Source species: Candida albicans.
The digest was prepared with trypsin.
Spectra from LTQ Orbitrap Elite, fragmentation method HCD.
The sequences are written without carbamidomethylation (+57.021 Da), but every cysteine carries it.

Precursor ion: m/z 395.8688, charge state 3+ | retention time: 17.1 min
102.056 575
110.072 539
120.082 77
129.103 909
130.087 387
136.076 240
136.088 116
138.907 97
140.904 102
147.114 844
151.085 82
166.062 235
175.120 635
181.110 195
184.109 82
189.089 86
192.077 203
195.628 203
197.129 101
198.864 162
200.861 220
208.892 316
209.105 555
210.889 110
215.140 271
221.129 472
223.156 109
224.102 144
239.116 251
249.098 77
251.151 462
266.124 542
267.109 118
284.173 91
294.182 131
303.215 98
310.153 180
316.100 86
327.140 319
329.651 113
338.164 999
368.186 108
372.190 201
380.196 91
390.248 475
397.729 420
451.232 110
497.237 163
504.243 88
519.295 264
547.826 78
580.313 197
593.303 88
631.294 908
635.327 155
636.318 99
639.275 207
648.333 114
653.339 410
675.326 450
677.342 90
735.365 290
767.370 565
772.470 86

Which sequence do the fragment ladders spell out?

The precursor ion (m/z 395.8688, charge 3+) has a neutral mass of 1184.585 Da.

y ladder (C-terminus first), start = water + proton (19.018):
y1 175.120: +156.102 = R
y2 303.215: +128.095 = K
y3 390.248: +87.033 = S
y4 519.295: +129.047 = E
y5 648.333: +129.038 = E
y6 735.365: +87.032 = S
Remaining mass between the last y ion and MH+: 450.23 = a gap that this step does not resolve

Start at 1.007 (a proton) and follow the b series from the N-terminus:
b2 209.105: +208.098 = possibly A + H
b4 451.232: +242.127 = possibly E + L/I, or K + N

Together the steps give [gap 208.098][gap 242.127]SEESKR, with each open stretch written as its mass.

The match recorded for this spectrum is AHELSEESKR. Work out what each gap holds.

208.098 Da is AH, whose residues add up to 208.096.
242.127 Da is EL, whose residues add up to 242.127.
Total: 1184.579 Da calculated, 1184.585 Da from the precursor.

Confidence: confident
Matched peaks: {"102.06": "E immonium", "110.07": "H immonium", "175.12": "y1", "181.11": "a2", "195.63": "y3^2", "209.11": "b2", "303.22": "y2", "310.15": "a3", "368.19": "y6^2", "372.19": "y9^3", "380.20": "int. HEL", "390.25": "y3", "451.23": "b4", "497.24": "b9-H2O^2", "519.30": "y4", "593.30": "precursor^2", "648.33": "y5", "735.37": "y6"}